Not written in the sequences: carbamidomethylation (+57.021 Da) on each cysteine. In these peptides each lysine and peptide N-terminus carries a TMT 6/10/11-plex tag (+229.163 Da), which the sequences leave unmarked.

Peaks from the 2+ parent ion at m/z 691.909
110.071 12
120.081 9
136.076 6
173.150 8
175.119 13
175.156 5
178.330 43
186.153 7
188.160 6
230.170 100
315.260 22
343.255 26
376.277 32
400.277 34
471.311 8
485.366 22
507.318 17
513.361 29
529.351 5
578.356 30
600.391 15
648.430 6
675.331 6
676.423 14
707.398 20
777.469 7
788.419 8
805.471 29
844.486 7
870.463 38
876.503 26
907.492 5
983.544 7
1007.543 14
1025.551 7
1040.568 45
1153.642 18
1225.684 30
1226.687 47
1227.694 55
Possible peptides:
1. LGIYEAMK: 99%
PTMs: only the fixed ones
Calculated monoisotopic mass: 1381.8045 Da
Backbone bonds with an ion: 7 of 7
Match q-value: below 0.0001
Source protein: Desmoplakin (DSP, P15924)
Neutral mass: 1381.803 Da
Order not fixed by the main ion series: none
Annotation: 376.277 y1; 507.318 y2; 578.356 y3; 707.398 y4; 870.463 y5; 983.544 y6; 1040.568 y7; 343.255 b1; 400.277 b2; 513.361 b3; 676.423 b4; 805.471 b5; 876.503 b6; 1007.543 b7; 315.260 a1; 485.366 a3; 648.430 a4; 777.469 a5; 136.076 imm Y; 230.170 intact tag

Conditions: Source species: Homo sapiens. Sample details: material: cultured cells. Digested with trypsin. The peptide ions were fragmented by HCD; the mass spectrometer was Orbitrap Fusion Lumos.